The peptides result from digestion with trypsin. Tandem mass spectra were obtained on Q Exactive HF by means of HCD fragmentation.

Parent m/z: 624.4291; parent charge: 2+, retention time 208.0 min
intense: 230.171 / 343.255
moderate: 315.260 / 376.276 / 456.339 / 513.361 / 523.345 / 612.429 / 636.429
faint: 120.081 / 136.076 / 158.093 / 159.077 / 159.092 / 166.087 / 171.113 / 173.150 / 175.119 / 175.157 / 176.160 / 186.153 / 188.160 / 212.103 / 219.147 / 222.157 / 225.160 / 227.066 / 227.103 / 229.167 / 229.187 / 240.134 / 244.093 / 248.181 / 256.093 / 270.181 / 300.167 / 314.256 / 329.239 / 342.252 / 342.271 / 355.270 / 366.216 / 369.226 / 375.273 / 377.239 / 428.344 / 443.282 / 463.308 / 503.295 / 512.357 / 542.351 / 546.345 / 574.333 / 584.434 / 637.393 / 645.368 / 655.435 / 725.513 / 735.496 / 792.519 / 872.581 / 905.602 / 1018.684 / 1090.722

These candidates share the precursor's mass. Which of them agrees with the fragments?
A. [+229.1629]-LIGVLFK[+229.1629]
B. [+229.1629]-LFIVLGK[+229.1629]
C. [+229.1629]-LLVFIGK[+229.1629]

Select A ([+229.1629]-LIGVLFK[+229.1629]).

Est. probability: 99%
Matched peaks:
y1: 376.276
y2: 523.345
y3: 636.429
y4: 735.496
y5: 792.519
y6: 905.602
b1: 343.255
b2: 456.339
b3: 513.361
b4: 612.429
b5: 725.513
b6: 872.581
a1: 315.260
a2: 428.344
a4: 584.434
int(IG): 171.113
int(IGV): 270.181
Imm-F: 120.081
cleaved tag: 230.171
Looks chimeric with: [+229.1629]-VNVLQDASAVAASVAAR/3 at m/z 624.36, with y1 175.119, b2 443.282, y5 503.295, b3 542.351, y6 574.333, y7 645.368, b4 655.435